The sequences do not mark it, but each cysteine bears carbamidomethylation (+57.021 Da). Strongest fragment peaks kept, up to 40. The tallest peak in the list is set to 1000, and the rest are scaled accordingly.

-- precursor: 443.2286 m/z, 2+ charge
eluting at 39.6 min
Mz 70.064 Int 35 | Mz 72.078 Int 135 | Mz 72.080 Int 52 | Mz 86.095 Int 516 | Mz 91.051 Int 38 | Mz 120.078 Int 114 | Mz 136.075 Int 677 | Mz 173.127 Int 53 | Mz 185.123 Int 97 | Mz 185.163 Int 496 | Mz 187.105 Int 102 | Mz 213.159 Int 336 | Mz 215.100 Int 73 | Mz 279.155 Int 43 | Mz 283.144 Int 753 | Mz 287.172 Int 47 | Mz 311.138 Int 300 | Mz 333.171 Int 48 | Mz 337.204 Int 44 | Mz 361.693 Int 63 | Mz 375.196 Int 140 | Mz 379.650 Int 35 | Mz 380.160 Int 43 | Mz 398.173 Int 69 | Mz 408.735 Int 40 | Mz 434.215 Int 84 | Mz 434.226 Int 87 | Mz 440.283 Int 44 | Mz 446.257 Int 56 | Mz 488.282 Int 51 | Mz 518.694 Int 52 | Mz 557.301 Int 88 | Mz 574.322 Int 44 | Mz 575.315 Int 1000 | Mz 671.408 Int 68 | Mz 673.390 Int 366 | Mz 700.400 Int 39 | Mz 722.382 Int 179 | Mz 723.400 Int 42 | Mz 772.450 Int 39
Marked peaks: {"y3": 375.196, "y4": 488.282, "y5": 575.315, "y6": 722.382, "y6²⁺": 361.693, "b2": 311.138, "b3": 398.173, "y5-H2O": 557.301, "y5-H2O²⁺": 279.155, "b3-H2O": 380.160, "a2": 283.144, "precursor-H2O²⁺": 434.226, "Imm-L/I": 86.095, "Imm-F": 120.078, "Imm-Y": 136.075}
Candidate peptides: {"YFSLAER": "good, 95%"}
Molecular formula: C41H60N10O12
Calculated monoisotopic mass: 884.4392 Da
Matched intensity: 63%
Bond coverage: 4 of 6
Observed mass: 884.443 Da
Likely co-fragmented peptide: LVVQLADK (2+), giving b2 213.159, b4 440.283, y4 446.257, y5 574.322, y6 673.390, y7 772.450

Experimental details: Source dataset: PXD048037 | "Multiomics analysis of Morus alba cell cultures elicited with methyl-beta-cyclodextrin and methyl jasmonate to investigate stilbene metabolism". Species sampled: Morus alba. The sample: material: suspension culture cells; extract: total protein, phenol extraction, tryptic digest; time: 72 h. Digest: trypsin. Fragmentation: CID; instrument: 6550 iFunnel Q-TOF LC/MS.